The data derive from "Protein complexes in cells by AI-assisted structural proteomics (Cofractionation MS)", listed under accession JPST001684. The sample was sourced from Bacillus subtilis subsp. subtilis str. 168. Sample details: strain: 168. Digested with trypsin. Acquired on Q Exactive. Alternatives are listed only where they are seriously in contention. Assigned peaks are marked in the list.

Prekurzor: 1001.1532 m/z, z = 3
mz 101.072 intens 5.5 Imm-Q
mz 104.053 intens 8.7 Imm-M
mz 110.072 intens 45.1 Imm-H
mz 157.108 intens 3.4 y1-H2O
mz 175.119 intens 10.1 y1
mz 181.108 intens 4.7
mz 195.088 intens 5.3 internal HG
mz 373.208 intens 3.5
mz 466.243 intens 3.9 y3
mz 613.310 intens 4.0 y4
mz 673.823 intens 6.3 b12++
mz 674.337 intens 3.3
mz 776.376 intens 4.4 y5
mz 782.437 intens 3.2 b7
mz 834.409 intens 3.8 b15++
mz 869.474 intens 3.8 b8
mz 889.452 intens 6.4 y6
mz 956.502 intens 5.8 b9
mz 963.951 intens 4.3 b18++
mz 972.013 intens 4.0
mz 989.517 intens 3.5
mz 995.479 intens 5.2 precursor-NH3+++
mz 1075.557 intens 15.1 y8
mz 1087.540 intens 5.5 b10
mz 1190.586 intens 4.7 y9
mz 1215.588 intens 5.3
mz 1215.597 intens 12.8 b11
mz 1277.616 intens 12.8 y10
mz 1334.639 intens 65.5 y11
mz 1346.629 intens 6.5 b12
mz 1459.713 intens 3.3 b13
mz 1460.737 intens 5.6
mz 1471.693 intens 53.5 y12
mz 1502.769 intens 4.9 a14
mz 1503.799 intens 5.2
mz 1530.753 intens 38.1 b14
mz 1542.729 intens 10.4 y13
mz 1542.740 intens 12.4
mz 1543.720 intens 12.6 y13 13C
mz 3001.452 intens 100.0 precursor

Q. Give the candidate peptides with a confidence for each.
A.
  RPGMNLLSSMQMIAHGSDSVLYFQYR, probability 99%

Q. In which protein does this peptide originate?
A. Beta-galactosidase GanA (ganA, O07012), residues 324 to 349.

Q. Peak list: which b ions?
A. b7, b8, b9, b10, b11, b12, b13, b14, b15 and b18.